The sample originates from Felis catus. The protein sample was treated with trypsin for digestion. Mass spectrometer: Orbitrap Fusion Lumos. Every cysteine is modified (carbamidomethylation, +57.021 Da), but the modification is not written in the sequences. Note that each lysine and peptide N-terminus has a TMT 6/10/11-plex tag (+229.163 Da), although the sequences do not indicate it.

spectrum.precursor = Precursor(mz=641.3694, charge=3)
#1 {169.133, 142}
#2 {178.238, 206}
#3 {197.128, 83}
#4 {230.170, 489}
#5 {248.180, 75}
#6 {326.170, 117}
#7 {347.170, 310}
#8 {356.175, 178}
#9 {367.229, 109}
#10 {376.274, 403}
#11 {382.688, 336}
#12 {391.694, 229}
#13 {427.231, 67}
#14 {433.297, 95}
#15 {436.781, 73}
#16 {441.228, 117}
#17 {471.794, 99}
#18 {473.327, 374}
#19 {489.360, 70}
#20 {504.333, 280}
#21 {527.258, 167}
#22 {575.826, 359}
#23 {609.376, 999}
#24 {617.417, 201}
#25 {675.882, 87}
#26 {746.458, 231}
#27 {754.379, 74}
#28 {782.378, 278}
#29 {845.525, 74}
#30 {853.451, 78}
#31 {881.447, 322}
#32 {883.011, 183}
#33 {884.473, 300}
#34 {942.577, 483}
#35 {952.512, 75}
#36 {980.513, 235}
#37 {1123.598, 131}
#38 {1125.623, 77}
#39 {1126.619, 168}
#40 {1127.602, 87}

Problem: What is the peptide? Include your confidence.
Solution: HCPSAVVPVELQK - 0.99

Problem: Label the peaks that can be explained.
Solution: 169.133 internal-VP-CO | 197.128 internal-VP | 230.170 cleaved tag | 326.170 internal-PVE | 347.170 b4-H2O^2 | 356.175 b4^2 | 367.229 b1 | 376.274 y1 | 382.688 b5-H2O^2 | 391.694 b5^2 | 441.228 b6^2 | 471.794 y6^2 | 504.333 y2 | 527.258 b2 | 617.417 y3 | 746.458 y4 | 754.379 a5 | 782.378 b5 | 845.525 y5 | 853.451 a6 | 881.447 b6 | 942.577 y6 | 980.513 b7

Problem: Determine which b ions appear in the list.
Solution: b1, b2, b4, b5, b6 and b7.

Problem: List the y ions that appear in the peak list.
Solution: y1, y2, y3, y4, y5 and y6.